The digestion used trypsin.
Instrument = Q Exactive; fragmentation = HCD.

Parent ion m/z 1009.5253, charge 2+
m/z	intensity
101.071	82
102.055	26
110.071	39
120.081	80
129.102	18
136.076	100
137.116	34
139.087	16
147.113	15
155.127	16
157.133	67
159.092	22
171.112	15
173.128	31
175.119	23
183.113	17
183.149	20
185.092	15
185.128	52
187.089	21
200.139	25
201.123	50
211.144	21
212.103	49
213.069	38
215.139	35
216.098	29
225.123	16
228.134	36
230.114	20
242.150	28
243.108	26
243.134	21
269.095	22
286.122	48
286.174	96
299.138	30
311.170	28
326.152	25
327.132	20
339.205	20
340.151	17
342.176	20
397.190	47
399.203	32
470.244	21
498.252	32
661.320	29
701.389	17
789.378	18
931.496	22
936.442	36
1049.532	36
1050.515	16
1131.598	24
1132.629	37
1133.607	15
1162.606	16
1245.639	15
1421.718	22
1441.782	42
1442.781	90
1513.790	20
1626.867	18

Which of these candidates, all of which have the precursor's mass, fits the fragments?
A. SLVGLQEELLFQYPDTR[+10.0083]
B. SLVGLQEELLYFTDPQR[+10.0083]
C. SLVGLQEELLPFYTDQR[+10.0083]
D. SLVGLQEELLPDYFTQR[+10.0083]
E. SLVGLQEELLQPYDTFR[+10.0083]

Option A, SLVGLQEELLFQYPDTR[+10.0083]. Matched fragment ions of the b and y series: 9 for A, 5 for B, 5 for C, 5 for D and 5 for E.

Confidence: 99%
Labelled peaks: {"136.08": "immonium Y", "286.17": "y2+", "101.07": "immonium Q", "120.08": "immonium F", "185.13": "y1+", "201.12": "b2+", "1049.53": "y8+", "936.44": "y7+", "498.25": "y4+", "173.13": "a2+", "661.32": "y5+", "102.06": "immonium E", "339.21": "b4-H2O+", "789.38": "y6+", "183.11": "b2-H2O+", "1162.61": "y9+"}